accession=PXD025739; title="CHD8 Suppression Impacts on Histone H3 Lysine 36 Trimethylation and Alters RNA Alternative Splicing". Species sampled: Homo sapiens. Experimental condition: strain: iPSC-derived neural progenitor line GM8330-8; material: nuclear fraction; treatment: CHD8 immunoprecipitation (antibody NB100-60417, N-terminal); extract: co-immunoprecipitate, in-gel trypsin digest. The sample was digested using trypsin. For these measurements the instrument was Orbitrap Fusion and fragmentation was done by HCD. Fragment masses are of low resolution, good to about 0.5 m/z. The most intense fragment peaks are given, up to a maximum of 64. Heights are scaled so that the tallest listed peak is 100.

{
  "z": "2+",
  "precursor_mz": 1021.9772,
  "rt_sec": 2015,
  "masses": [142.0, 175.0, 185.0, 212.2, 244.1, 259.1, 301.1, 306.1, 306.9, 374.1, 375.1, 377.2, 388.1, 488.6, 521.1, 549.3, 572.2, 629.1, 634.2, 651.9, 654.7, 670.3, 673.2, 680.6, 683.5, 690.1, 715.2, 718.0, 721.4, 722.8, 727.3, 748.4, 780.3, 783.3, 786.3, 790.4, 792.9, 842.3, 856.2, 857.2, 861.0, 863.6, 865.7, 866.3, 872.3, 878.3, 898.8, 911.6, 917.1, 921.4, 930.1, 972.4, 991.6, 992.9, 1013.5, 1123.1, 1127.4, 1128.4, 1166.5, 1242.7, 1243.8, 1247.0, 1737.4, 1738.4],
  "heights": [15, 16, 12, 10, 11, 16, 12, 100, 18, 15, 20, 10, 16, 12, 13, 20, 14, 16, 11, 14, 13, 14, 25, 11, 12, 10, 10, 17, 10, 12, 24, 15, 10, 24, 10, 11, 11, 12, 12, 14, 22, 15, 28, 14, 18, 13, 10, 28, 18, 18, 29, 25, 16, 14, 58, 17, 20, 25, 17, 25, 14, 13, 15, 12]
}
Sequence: ALEEETKN[Deamidated]HEAQIQDMR
Certainty: fairly high
Molecular formula: C83H135N25O33S; Calculated monoisotopic mass: 2041.9375 Da; Precursor error: +1.2 ppm; Explained intensity: 32%; Cleavages seen: 10 of 16; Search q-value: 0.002; Protein match: Myosin-10 (MYH10, P35580); Protein's organism: Homo sapiens; Neutral mass: 2041.940 Da; Order taken from the database: A1-L2, H9-A11, Q12-I13, Q14-D15
Peak annotations: y1 (175.0), b2 (185.0), y2 (306.1), y4 (549.3), b5 (572.2), b6 (673.2), b7-H2O (783.3), y6 (790.4), y14^2 (865.7), y15^2 (930.1), y8-H2O (972.4), y9 (1127.4), y10 (1242.7), y10 iso1 (1243.8)